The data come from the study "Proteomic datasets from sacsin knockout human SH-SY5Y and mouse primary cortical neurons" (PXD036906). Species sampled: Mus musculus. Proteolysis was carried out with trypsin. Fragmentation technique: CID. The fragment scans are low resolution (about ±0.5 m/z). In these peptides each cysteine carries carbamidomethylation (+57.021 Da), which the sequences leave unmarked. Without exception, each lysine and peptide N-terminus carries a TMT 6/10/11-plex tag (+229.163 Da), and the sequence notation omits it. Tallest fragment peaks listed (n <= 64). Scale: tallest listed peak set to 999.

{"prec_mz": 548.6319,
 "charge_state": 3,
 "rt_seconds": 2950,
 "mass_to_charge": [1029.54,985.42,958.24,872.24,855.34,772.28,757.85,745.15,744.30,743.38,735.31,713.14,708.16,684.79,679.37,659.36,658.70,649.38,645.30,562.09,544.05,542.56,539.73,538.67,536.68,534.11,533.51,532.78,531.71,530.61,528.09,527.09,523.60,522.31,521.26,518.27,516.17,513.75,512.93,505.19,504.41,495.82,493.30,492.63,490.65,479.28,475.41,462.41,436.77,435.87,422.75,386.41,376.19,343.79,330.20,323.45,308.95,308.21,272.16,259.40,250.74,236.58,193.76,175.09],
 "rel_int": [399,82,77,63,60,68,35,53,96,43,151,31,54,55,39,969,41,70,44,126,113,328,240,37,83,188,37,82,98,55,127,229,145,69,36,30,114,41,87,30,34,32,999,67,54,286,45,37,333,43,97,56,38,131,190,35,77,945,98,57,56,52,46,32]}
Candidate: RNDAWLPSQATR
Confidence in the match: confident, 99%
PTMs: only the fixed ones; Chemical formula: C68[13C]4H115N22[15N]O21; Error: -0.2 ppm; Explained intensity: 59%; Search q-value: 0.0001; Species: Mus musculus; Neutral mass: 1642.874 Da
Annotated peaks: y1 175.09, y4 475.41, y5 562.09, y6 659.36, y7 772.28, y9 1029.54, b2(2+) 250.74, b3(2+) 308.21, b4(2+) 343.79, b5(2+) 436.77, b6 985.42, b6(2+) 493.30, b9(2+) 649.38, b10(2+) 684.79, b11(2+) 735.31, b5-17 855.34, y6(2+) or y3-17 330.20, parent-18(3+) 542.56